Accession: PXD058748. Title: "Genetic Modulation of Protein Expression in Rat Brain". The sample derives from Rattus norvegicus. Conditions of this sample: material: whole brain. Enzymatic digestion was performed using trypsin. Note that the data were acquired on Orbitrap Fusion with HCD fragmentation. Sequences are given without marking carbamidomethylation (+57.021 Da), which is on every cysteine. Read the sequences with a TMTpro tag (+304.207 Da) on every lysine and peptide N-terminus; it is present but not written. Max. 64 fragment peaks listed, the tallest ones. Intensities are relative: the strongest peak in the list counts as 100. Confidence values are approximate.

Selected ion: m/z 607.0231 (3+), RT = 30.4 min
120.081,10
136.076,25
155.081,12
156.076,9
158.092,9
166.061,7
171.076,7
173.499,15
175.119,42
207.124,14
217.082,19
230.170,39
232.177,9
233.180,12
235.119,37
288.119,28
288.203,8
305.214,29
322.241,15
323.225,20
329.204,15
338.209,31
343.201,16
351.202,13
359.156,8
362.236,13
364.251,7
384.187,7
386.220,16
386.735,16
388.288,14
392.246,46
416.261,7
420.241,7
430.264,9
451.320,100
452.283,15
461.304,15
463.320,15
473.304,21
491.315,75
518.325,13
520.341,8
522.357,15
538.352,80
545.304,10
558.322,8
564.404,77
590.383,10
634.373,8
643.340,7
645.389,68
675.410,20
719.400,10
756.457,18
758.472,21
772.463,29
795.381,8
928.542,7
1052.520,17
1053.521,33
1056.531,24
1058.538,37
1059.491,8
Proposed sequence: SVPGITSTPHSK, 0.99
PTMs: only the fixed ones
Chemical formula: C68[13C]14H137N17[15N]4O24
Theoretical neutral mass: 1818.0496 Da
Precursor mass error: -1.2 ppm
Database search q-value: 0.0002
Fragment annotation:
  451.320 y1
  538.352 y2
  491.315 b2
  645.389 b4
  392.246 b1
  235.119 PH internal
  338.209 y3++
  305.214 whole tag
  772.463 y4
  758.472 b5
  473.304 b2-H2O
  675.410 y3
  386.735 y4++
  329.204 y3-H2O++
  463.320 a2
  207.124 PH-CO internal
  155.081 PG internal
  520.341 y2-H2O
  364.251 a1
  928.542 b7-H2O